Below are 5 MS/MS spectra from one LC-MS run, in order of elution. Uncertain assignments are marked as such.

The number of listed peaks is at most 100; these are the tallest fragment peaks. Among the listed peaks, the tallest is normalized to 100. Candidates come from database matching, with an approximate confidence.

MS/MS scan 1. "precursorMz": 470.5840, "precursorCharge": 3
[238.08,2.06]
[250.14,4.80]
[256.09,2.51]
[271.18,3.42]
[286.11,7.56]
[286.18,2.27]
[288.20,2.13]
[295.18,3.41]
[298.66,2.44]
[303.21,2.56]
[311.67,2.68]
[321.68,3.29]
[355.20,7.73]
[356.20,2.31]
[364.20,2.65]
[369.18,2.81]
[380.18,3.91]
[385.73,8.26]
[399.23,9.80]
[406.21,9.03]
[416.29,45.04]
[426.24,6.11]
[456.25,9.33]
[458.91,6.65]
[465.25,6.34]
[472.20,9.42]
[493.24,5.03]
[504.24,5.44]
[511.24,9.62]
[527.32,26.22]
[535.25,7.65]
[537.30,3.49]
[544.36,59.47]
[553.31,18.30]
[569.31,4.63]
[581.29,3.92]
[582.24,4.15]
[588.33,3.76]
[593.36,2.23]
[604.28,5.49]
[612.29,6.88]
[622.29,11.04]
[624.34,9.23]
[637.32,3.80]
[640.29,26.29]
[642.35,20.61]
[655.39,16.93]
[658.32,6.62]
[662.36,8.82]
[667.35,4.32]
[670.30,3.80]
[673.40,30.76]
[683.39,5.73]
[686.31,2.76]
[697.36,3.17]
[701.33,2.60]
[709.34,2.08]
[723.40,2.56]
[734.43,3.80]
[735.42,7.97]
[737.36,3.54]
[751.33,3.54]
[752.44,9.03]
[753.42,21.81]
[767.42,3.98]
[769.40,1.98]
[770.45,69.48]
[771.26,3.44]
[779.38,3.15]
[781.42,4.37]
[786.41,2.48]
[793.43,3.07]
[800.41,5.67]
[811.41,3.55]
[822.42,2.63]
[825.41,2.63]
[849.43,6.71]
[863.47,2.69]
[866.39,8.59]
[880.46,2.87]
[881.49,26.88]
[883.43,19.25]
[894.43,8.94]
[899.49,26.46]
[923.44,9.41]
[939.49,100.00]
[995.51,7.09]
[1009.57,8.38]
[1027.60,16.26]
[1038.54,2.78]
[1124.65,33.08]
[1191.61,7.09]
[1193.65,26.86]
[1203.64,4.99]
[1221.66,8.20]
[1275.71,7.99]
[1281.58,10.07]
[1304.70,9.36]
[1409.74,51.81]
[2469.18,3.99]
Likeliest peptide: SES(-18.01)PKEPEQLRK
Reliability: 60%
Other contenders: S(-18.01)ESPKEPEQLRK 15%; SE(-18.01)SPKEPEQLRK 10%
Protein match: Heterogeneous nuclear ribonucleoprotein A1 (Hnrnpa1, P49312)
Marked peaks (first sequence):
286.18 y2-NH3
303.21 y2
369.18 b7^2+
385.73 y6^2+
493.24 b5-H2O
511.24 b5
527.32 y4-NH3
544.36 y4
581.29 internal-PKEPE
588.33 y10-H2O^2+
612.29 a6
622.29 b6-H2O
640.29 b6
655.39 y5-H2O
673.40 y5
737.36 b7
752.44 y6-H2O
753.42 y6-NH3
770.45 y6
866.39 b8
881.49 y7-H2O
899.49 y7
1009.57 y8-H2O
1027.60 y8
1124.65 y9
1193.65 y10
1304.70 y11-H2O
1409.74 parent

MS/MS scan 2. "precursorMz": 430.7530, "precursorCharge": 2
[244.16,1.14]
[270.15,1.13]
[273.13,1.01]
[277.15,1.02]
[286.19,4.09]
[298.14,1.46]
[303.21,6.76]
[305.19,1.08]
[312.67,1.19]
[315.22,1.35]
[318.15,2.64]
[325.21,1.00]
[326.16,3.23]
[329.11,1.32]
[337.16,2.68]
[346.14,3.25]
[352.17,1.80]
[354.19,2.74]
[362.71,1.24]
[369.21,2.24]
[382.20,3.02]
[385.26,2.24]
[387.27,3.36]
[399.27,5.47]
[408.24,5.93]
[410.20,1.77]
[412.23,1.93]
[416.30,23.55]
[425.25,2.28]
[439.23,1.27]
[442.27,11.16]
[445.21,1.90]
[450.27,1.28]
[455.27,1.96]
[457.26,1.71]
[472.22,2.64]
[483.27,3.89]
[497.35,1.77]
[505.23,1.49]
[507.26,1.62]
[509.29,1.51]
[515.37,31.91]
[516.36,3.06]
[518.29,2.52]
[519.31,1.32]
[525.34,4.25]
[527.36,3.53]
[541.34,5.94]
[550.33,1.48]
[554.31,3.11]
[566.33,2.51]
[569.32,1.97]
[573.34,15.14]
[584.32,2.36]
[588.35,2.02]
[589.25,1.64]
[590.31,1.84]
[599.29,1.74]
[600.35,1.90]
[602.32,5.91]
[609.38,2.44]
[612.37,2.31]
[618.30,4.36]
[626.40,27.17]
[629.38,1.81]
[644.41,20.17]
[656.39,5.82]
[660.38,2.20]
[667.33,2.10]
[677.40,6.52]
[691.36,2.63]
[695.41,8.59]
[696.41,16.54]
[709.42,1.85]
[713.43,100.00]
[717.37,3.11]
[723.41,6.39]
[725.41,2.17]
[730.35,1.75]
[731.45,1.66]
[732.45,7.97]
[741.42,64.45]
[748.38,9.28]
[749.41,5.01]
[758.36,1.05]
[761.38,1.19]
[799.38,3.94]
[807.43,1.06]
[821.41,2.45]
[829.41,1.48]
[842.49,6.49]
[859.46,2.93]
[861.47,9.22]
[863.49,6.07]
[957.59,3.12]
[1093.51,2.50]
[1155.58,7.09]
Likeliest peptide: unidentified

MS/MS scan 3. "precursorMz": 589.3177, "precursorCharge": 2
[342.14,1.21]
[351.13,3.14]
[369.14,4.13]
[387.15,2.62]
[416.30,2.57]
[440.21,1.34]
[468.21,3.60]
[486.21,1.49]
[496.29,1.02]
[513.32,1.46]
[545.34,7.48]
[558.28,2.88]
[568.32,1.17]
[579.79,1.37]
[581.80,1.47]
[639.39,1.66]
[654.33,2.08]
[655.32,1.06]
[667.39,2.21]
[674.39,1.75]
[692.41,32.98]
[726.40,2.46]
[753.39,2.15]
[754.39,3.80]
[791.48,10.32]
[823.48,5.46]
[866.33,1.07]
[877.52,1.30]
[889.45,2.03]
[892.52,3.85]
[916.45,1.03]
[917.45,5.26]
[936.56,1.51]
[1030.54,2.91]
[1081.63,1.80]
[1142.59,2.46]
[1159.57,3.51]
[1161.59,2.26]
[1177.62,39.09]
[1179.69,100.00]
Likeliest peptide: (-18.01)-ESSTVFELKR
Reliability: 55%
Marked peaks:
369.14 b4-H2O
387.15 b4
416.30 y3
468.21 b5-H2O
545.34 y4
674.39 y5-H2O
692.41 y5
791.48 y6
892.52 y7
1177.62 parent

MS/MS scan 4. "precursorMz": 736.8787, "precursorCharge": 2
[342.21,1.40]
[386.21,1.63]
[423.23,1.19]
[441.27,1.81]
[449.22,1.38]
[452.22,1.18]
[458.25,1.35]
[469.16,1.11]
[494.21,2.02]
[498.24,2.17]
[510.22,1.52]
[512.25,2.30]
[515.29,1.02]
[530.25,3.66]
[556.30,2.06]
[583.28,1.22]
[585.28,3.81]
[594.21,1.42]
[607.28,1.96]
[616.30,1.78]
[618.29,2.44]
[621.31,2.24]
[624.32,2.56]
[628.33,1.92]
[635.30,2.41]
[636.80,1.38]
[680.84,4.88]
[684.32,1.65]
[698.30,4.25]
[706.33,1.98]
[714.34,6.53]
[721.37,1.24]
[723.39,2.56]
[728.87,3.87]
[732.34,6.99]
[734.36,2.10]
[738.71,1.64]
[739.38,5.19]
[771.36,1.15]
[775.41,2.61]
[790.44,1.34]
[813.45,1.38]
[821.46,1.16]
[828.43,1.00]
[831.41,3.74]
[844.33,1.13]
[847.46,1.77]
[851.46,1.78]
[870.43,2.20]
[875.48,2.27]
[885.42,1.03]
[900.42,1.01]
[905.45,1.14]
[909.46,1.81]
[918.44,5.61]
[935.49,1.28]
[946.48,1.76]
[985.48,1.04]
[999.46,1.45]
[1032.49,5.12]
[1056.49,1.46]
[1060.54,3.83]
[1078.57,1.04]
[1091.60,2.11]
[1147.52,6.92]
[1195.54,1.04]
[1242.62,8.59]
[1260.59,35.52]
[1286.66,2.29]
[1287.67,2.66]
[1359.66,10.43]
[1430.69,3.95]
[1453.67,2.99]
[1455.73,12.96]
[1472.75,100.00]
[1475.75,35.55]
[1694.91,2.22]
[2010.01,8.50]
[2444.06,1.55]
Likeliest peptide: IVLDNSVFSEH(+57.02)R
Reliability: 70%
Marked peaks:
441.27 b4
498.24 y3
585.28 y4
714.34 y5-H2O
732.34 y5
831.41 y6
900.42 y7-H2O
918.44 y7
1032.49 y8
1147.52 y9
1260.59 y10
1359.66 y11
1472.75 parent

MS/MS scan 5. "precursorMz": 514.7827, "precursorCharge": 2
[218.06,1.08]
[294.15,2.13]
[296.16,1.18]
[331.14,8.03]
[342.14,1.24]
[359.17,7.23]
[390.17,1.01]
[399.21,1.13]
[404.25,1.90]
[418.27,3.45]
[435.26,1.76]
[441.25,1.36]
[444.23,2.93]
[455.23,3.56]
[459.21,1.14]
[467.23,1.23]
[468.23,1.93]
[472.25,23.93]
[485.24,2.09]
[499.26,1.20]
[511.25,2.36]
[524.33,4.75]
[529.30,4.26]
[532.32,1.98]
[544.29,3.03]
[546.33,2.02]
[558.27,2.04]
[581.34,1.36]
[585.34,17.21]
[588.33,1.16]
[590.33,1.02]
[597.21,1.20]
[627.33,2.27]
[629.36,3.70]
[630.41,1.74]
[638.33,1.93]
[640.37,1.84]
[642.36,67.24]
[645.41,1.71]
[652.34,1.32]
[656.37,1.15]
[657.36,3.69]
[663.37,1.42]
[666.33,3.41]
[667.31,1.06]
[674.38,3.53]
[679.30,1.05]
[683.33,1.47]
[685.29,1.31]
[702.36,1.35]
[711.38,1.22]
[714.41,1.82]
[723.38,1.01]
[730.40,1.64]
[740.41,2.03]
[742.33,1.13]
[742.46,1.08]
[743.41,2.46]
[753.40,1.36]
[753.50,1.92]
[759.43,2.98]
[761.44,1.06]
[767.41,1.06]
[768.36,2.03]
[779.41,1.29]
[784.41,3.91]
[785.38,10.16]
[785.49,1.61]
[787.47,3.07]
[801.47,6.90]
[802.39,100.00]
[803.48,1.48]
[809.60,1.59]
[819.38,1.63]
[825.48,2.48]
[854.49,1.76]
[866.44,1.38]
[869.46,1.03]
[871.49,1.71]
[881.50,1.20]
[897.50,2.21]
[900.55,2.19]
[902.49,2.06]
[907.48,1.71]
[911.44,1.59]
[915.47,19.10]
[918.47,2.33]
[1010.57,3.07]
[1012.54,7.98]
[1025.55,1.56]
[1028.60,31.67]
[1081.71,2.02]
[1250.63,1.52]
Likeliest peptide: LLC(+57.02)GLLSD(-18.01)R
Reliability: 55%
Other contenders: LLC(+57.02)GLLS(-18.01)DR 35%
Protein match: Macrophage migration inhibitory factor (Mif, P34884)
Marked peaks (first sequence):
218.06 internal-C(+57.02)G
331.14 internal-LC(+57.02)G
342.14 y3-NH3
359.17 y3
444.23 b4
455.23 y4-NH3
472.25 y4
585.34 y5
642.36 y6
802.39 y7
915.47 y8

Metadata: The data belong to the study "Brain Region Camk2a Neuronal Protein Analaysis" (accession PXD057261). Sample organism: Mus musculus. The sample: extract: BONCAT-labelled protein enrichment (DBCO beads). Proteins were cut into peptides with trypsin. MS used: timsTOF Pro.